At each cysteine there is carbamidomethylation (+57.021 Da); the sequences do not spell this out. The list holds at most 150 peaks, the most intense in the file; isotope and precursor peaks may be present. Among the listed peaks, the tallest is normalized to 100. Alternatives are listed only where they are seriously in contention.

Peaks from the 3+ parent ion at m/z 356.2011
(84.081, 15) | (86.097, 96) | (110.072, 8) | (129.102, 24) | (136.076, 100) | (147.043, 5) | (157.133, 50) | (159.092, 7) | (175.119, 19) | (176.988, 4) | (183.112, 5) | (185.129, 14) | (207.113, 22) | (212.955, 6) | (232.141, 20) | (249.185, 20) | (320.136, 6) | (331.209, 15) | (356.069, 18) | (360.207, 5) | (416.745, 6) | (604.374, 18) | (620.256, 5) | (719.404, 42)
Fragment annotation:
- K-NH3 immonium, 84.081
- L/I immonium, 86.097
- Y immonium, 136.076
- int AI-CO, 157.133
- y1, 175.119
- int AI, 185.129
- a2, 207.113
- y6++, 360.207
- y7++, 416.745
- y5, 604.374
- y6, 719.404
Interpretation: YAIDSTKLR
Certainty: firm
Mods: none
Monoisotopic mass: 1065.5819 Da
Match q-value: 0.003
Observed mass: 1065.581 Da

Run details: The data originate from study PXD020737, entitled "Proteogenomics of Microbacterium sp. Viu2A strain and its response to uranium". Taxonomy: Microbacterium sp. Protease for the digest: trypsin. Instrument for these spectra: Q Exactive HF.